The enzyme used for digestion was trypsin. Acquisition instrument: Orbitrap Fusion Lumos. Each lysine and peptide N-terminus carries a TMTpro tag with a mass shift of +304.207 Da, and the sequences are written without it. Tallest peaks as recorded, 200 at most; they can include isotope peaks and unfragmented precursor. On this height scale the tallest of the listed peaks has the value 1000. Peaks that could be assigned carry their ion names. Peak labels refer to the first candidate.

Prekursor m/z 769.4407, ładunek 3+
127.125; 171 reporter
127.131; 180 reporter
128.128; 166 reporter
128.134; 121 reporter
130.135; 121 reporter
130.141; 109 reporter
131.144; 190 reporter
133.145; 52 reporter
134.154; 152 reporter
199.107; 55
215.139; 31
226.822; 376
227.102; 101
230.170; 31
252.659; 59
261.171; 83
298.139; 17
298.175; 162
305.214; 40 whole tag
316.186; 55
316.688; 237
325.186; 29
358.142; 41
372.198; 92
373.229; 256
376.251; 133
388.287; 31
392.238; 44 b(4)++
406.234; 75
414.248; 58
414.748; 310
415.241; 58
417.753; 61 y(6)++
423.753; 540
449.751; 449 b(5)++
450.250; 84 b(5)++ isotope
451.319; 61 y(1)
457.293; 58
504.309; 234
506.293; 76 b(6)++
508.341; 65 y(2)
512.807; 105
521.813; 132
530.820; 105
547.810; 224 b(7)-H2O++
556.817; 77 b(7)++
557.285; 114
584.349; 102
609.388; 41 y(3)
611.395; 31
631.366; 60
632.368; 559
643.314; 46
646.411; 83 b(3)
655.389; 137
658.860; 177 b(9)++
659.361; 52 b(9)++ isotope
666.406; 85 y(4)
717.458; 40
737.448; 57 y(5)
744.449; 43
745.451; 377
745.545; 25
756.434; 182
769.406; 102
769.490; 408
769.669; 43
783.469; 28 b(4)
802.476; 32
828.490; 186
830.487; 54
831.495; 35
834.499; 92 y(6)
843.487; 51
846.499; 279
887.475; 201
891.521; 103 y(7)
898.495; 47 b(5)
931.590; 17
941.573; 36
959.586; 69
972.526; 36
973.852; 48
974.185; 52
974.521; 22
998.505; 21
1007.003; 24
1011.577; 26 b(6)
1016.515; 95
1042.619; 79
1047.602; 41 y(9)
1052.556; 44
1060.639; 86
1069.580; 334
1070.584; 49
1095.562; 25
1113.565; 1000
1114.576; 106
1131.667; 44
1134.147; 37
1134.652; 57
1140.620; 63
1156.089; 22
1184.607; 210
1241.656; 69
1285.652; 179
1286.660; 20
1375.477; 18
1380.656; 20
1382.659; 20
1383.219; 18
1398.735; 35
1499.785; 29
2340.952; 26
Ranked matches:
  ILDHDITFGVGPAGTGK (99%)
Modified residues: only the fixed ones
Precursor error: +3.3 ppm
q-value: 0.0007
Observed mass: 2305.300 Da